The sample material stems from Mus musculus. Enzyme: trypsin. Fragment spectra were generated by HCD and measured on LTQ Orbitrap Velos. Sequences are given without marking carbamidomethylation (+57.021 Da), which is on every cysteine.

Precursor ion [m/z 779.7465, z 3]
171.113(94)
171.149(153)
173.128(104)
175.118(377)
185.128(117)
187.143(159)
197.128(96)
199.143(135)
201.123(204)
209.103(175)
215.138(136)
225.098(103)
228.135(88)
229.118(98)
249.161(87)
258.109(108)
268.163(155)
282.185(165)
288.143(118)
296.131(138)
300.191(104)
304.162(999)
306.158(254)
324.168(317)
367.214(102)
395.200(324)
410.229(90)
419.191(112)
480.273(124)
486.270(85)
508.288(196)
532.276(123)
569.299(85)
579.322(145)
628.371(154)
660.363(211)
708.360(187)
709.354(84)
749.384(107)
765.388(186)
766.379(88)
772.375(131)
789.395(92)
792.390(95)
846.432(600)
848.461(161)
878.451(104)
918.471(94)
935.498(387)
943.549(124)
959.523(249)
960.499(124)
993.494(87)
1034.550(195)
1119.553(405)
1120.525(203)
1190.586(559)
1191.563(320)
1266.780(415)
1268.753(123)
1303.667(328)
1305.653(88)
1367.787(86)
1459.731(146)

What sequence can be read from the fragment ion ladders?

The precursor sits at m/z 779.7465 with charge 3+, so the neutral mass is 2336.218 Da.

The y ladder begins at 19.018 (water plus a proton) and is read from the C-terminus:
y1 175.118: +156.100 = R
y2 304.162: +129.044 = E
y3 419.191: +115.029 = D
y4 532.276: +113.085 = L/I
y5 660.363: +128.087 = K
y6 789.395: +129.032 = E
y7 846.432: +57.037 = G
y8 959.523: +113.091 = L/I
y9 1119.553: +160.030 = C(+57.02)
y10 1190.586: +71.033 = A
y11 1303.667: +113.081 = L/I
What remains between the final y ion and the whole peptide (MH+)? 1033.56 = a stretch that the mass alone does not identify

In the b series, reading runs from the N-terminus and begins at a proton (1.007):
b? 324.168: +323.161 = a stretch that the mass alone does not identify
b? 395.200: +71.032 = A
b? 508.288: +113.088 = L/I
b? 579.322: +71.034 = A
b? 708.360: +129.038 = E
b? 765.388: +57.028 = G
b? 935.498: +170.110 = a gap that fits A + V, or G + L/I (order open)
b? 1034.550: +99.052 = V

What the steps support is [323.161 Da]ALAEG[170.110 Da]VLACLGEKLDER; they leave the rest open. Each L may be isoleucine.

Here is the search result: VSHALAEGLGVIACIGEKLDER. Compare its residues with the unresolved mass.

- VSH: calculated 323.159, observed 323.161
- LG: calculated 170.106, observed 170.110
Its calculated mass is 2336.216 Da, and the precursor gives 2336.218.

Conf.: near certain
Explained peaks: y2 = 304.162, y7 = 846.432, y10 = 1190.586, y9 = 1119.553, b10 = 935.498, y1 = 175.118, y11 = 1303.667, b4 = 395.200, b3 = 324.168, b3-H2O = 306.158, y8 = 959.523, y5 = 660.363, internal LD-CO = 201.123, b5 = 508.288, b11 = 1034.550, b7 = 708.360, b8 = 765.388, internal HA = 209.103, y13 = 1459.731, b6 = 579.322, y6-NH3 = 772.375, y4 = 532.276, internal AL = 185.128, y3 = 419.191, internal AEG = 258.109, internal SH = 225.098, internal LD = 229.118, internal GL = 171.113, y6 = 789.395, internal GLG = 228.135